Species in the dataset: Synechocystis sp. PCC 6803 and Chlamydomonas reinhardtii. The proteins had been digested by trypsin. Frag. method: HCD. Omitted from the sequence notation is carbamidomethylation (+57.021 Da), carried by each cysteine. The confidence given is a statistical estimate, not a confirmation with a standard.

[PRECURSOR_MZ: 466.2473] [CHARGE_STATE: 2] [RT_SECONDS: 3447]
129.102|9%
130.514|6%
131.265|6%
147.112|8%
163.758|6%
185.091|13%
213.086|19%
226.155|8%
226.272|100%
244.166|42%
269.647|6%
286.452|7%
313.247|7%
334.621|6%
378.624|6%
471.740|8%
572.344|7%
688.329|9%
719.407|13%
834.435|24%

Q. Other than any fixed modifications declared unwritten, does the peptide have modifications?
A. No.

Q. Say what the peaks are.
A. 129.102 -> y1-18, 147.112 -> y1, 185.091 -> a2, 213.086 -> b2, 226.155 -> y2-18, 244.166 -> y2, 572.344 -> y5, 688.329 -> b6, 719.407 -> y6, 834.435 -> y7

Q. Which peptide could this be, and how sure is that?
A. PDFTNLPK, 99%